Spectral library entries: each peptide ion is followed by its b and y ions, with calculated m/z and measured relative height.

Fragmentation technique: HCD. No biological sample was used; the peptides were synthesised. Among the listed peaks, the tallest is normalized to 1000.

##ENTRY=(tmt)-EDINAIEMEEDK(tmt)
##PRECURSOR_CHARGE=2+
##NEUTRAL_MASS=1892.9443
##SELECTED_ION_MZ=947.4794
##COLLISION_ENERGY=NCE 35
m/z	intensité	attribution
359.21	210	b1
376.28	810	y1
474.24	1000	b2
491.30	210	y2
587.32	220	b3
620.35	200	y3
701.37	430	b4
749.39	150	y4
772.40	550	b5
880.43	260	y5
885.49	330	b6
1009.47	320	y6
1014.53	350	b7
1122.56	180	y7
1145.57	120	b8
1193.59	160	y8
1274.61	130	b9
1307.64	180	y9
1403.66	70	b10
1420.72	160	y10
1518.68	240	b11
1535.75	90	y11

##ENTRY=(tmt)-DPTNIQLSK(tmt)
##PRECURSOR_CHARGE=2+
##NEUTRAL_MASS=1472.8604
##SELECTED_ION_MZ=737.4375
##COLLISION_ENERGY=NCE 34
m/z	intensité	attribution
345.20	1000	b1
376.28	170	y1
442.25	20	b2
463.31	260	y2
543.30	50	b3
565.34	40	y8++
576.39	170	y3
657.34	160	b4
704.45	200	y4
770.42	100	b5
817.53	60	y5
898.48	90	b6
931.58	40	y6
1011.57	50	b7
1032.63	20	y7
1098.60	20	b8
1129.68	220	y8

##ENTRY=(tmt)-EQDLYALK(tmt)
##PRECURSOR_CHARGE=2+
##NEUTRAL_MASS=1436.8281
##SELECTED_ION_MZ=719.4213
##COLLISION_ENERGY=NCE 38
m/z	intensité	attribution
359.21	450	b1
376.28	680	y1
487.27	170	b2
489.36	330	y2
560.40	330	y3
602.30	1000	b3
715.38	350	b4
723.46	210	y4
836.54	180	y5
878.45	280	b5
949.48	230	b6
951.57	60	y6
1062.57	100	b7
1079.63	60	y7

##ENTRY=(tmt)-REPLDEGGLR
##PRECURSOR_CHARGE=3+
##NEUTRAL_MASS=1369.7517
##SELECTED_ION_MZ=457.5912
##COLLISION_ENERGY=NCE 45
m/z	intensité	attribution
175.12	1000	y1
193.64	620	b1++
258.16	140	b2++
288.20	60	y2
306.69	140	b3++
345.22	70	y3
363.23	70	b4++
386.27	100	b1
402.25	580	y4
420.74	750	b5++
485.26	150	b6++
513.77	160	b7++
515.31	30	b2
531.29	610	y5
542.29	90	b8++
612.37	40	b3
646.32	360	y6
725.45	30	b4
759.40	100	y7
840.48	70	b5
856.45	170	y8
969.52	10	b6
985.49	30	y9
1026.54	20	b7
1083.56	20	b8

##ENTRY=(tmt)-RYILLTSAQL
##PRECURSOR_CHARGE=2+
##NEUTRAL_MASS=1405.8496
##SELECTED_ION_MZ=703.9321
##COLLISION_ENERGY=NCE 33
m/z	intensité	attribution
132.10	30	y1
260.16	140	y2
331.20	30	y3
386.27	30	b1
418.23	20	y4
444.80	100	b5++
495.32	140	b6++
519.28	20	y5
538.84	340	b7++
549.33	20	b2
574.36	460	b8++
632.36	10	y6
638.38	1000	b9++
662.42	60	b3
775.50	80	b4
888.59	110	b5
989.63	80	b6
1076.67	80	b7
1147.70	220	b8
1275.76	30	b9

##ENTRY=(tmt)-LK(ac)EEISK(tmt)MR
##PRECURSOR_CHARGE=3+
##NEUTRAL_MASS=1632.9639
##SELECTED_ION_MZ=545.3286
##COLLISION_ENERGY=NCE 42
m/z	intensité	attribution
175.12	1000	y1
257.18	120	b2++
306.16	140	y2
321.70	80	b3++
332.21	60	y3++
343.25	470	b1
375.73	80	y4++
432.27	690	y5++
496.79	310	y6++
513.36	770	b2
561.31	130	y7++
642.40	710	b3
646.37	680	y8++
663.42	40	y3
664.91	270	b7++
730.43	320	b8++
750.45	170	y4
771.45	780	b4
863.53	100	y5
884.53	110	b5
971.56	80	b6
992.58	90	y6
1121.62	150	y7
1291.72	100	y8

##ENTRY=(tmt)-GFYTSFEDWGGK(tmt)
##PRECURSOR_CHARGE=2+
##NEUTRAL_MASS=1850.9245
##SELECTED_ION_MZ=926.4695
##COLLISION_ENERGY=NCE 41
m/z	intensité	attribution
287.19	750	b1
376.28	750	y1
433.30	440	y2
434.26	820	b2
490.32	630	y3
597.32	440	b3
676.40	1000	y4
698.37	350	b4
785.40	150	b5
791.42	310	y5
920.47	110	y6
932.47	120	b6
1176.54	670	b8

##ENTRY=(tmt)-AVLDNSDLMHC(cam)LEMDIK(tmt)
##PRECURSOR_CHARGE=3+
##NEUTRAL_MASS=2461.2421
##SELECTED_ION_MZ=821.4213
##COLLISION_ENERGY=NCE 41
m/z	intensité	attribution
301.21	230	b1
376.28	620	y1
400.28	390	b2
489.36	500	y2
513.36	220	b3
604.39	180	y3
628.39	460	b4
663.34	40	b10++
735.43	170	y4
742.43	110	b5
829.46	60	b6
864.47	180	y5
944.49	1000	b7
977.55	120	y6
1057.57	340	b8
1137.58	160	y7
1188.61	250	b9

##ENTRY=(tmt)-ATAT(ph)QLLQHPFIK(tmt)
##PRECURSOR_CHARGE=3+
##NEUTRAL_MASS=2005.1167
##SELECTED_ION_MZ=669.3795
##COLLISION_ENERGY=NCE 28
m/z	intensité	attribution
301.21	30	b1
367.24	170	y4++
376.28	150	y1
402.26	10	b2
435.77	210	y5++
473.29	30	b3
489.36	110	y2
499.80	40	y6++
556.34	160	y7++
612.89	20	y8++
676.92	60	y9++
685.86	10	b10++
733.48	1000	y4
782.36	50	b5
815.93	20	b12++
870.54	70	y5
895.45	90	b6
998.60	20	y6
1008.53	60	b7
1136.59	100	b8
1273.65	10	b9

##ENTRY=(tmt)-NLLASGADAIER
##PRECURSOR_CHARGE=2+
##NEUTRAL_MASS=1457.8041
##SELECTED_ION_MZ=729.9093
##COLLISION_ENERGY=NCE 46
m/z	intensité	attribution
175.12	770	y1
304.16	100	y2
344.21	1000	b1
417.25	50	y3
457.30	610	b2
488.28	620	y4
570.38	390	b3
603.31	30	y5
641.42	210	b4
674.35	10	y6
728.45	70	b5
731.37	30	y7
785.47	80	b6
818.40	40	y8
856.51	30	b7
889.44	50	y9
971.54	150	b8
1002.52	30	y10
1042.57	20	b9
1115.61	10	y11

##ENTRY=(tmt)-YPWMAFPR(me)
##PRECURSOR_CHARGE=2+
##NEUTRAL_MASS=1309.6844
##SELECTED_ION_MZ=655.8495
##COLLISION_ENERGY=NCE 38
m/z	intensité	attribution
189.13	180	y1
286.19	130	y2
393.23	1000	b1
433.26	50	y3
459.74	40	y7++
490.29	40	b2
504.29	110	y4
635.33	140	y5
676.37	190	b3
807.41	200	b4
821.41	100	y6
878.44	320	b5
918.47	840	y7
1025.51	160	b6